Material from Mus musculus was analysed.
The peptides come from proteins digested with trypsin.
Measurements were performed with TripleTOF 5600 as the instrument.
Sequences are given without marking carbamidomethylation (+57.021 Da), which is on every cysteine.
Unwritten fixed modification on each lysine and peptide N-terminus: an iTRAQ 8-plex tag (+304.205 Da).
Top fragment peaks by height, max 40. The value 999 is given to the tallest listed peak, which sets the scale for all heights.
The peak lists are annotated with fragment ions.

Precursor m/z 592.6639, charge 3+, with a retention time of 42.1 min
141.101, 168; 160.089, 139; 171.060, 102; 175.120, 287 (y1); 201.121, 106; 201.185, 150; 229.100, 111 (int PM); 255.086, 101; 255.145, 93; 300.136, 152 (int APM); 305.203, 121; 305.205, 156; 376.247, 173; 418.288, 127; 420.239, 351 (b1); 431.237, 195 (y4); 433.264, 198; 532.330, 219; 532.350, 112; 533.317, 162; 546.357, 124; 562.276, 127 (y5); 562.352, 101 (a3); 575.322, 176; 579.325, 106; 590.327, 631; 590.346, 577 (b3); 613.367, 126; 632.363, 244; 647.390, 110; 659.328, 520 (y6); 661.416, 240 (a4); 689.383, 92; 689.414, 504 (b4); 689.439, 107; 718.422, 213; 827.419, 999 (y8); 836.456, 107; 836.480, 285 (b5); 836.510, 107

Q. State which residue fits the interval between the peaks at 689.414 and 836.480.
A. The peaks are 147.066 apart, matching phenylalanine (F) with residue mass 147.068.

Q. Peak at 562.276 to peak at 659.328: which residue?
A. A difference of 97.052 is observed; it matches proline (P), residue mass 97.053.

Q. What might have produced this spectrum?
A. {"DLGVFIPAPMAQGR": "confident"}

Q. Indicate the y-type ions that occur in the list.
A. y1, y4, y5, y6 and y8.

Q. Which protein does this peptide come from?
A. Eukaryotic translation initiation factor 4 gamma 2 (Eif4g2, Q62448), residues 333 to 346.